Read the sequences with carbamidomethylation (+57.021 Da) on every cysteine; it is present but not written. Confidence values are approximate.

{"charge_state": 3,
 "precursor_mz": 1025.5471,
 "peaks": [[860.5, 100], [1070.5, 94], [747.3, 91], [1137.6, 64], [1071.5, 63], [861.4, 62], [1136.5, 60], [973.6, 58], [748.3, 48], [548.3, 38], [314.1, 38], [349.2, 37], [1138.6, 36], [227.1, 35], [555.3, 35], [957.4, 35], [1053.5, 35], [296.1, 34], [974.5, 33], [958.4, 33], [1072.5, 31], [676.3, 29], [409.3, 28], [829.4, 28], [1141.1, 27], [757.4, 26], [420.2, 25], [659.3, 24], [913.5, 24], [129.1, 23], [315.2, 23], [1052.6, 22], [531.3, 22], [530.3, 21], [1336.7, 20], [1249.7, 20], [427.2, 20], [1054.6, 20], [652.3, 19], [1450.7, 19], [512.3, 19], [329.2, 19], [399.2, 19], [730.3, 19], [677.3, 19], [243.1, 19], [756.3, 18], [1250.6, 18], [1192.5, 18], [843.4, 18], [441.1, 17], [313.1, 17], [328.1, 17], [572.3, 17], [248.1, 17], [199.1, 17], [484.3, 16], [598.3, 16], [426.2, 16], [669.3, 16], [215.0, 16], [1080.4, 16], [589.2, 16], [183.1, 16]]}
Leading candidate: KVEETLEQLPESLQNSLYILAQQATTK
Posterior probability: 0.99
Also possible: none found
Modified residues: none | Formula: C135H224N34O47 | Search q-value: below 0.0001 | From protein: Uncharacterized protein (Tery_3476, Q10YV8) | Order taken from the database: K1-E7, P10-Q14, T26-K27
Matched peaks: 248.1 y2, 349.2 y3, 420.2 y4, 548.3 y5, 676.3 y6, 747.3 y7, 860.5 y8, 973.6 y9, 1136.5 y10, 1249.7 y11, 1336.7 y12, 1450.7 y13, 829.4 b7, 957.4 b8, 1070.5 b9, 913.5 b16++, 129.1 y1-H2O, 530.3 y5-H2O, 531.3 y5-NH3, 659.3 y6-NH3, 730.3 y7-NH3, 1052.6 b9-H2O, 329.2 a3, 748.3 y7 iso1, 861.4 y8 iso1, 974.5 y9 iso1, 1071.5 b9 iso1, 1250.6 y11 iso1

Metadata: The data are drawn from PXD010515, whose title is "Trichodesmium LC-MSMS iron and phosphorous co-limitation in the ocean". This one is from Trichodesmium erythraeum IMS101. Sample details: strain: IMS101. The protease here was trypsin. The mass spectrometer was Orbitrap Fusion. The fragment scans are low resolution (about ±0.5 m/z).